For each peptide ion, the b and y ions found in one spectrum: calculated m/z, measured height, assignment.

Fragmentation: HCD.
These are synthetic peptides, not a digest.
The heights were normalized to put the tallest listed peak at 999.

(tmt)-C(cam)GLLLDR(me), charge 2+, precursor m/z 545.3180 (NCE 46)
  189.135   999 y(1)
  304.162   40 y(2)
  390.201   130 b(1)
  417.246   30 y(3)
  447.222   300 b(2)
  530.330   30 y(4)
  560.306   380 b(3)
  673.390   140 b(4)
  700.435   40 y(6)
  786.474   10 b(5)
  901.501   30 b(6)

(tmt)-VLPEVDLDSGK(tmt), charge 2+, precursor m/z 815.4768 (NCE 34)
  329.239   859 b(1)
  376.276   110 y(1)
  433.297   100 y(2)
  442.323   999 b(2)
  520.329   559 y(3)
  594.819   70 y(9)++
  635.356   120 y(4)
  651.361   50 y(10)++
  668.418   130 b(4)
  748.440   320 y(5)
  767.486   60 b(5)
  863.467   160 y(6)
  882.513   190 b(6)
  962.536   110 y(7)
  995.597   20 b(7)
  1091.578   50 y(8)
  1110.624   180 b(8)
  1188.631   769 y(9)
  1197.656   20 b(9)
  1301.715   230 y(10)

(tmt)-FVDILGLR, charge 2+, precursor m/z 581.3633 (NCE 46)
  175.119   480 y(1)
  288.203   30 y(2)
  345.224   70 y(3)
  377.239   230 b(1)
  458.309   60 y(4)
  476.307   100 b(2)
  571.393   420 y(5)
  591.334   999 b(3)
  686.420   40 y(6)
  704.418   210 b(4)
  785.488   40 y(7)
  817.502   50 b(5)
  874.524   60 b(6)

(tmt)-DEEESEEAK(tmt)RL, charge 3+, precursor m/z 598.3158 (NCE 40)
  288.203   240 y(2)
  345.197   659 b(1)
  358.753   629 y(4)++
  423.274   549 y(5)++
  474.240   579 b(2)
  531.311   709 y(7)++
  595.833   220 y(8)++
  603.282   999 b(3)
  660.354   200 y(9)++
  716.498   90 y(4)
  724.875   609 y(10)++
  732.325   939 b(4)
  753.372   659 b(9)++
  948.400   470 b(6)
  1061.615   100 y(7)
  1077.442   220 b(7)

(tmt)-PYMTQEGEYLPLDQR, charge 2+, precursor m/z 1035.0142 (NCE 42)
  175.119   190 y(1)
  303.178   999 y(2)
  327.223   20 b(1)
  418.204   30 y(3)
  490.286   250 b(2)
  621.327   150 b(3)
  628.341   90 y(5)
  722.374   80 b(4)
  741.425   30 y(6)
  850.433   60 b(5)
  904.489   30 y(7)
  979.476   50 b(6)
  1036.497   40 b(7)
  1090.553   30 y(9)
  1165.540   100 b(8)
  1328.603   20 b(9)

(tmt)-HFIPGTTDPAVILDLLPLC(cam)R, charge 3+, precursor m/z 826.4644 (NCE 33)
  175.119   60 y(1)
  335.150   20 y(2)
  367.229   60 b(1)
  391.232   10 b(5)++
  441.755   10 b(6)++
  448.234   10 y(3)
  492.279   10 b(7)++
  514.298   170 b(2)
  545.286   999 y(4)
  549.793   509 b(8)++
  598.319   320 b(9)++
  627.382   879 b(3)
  633.838   829 b(10)++
  658.370   290 y(5)
  683.372   490 b(11)++
  690.408   10 y(12)++
  739.914   130 b(12)++
  771.455   240 y(6)
  781.456   30 b(5)
  796.456   20 b(13)++
  853.969   140 b(14)++
  882.503   40 b(6)
  886.482   420 y(7)
  983.551   40 b(7)
  999.566   330 y(8)
  1098.578   340 b(8)
  1112.650   250 y(9)
  1211.718   50 y(10)
  1266.668   60 b(10)
  1282.755   20 y(11)
  1365.736   50 b(11)
  1379.808   50 y(12)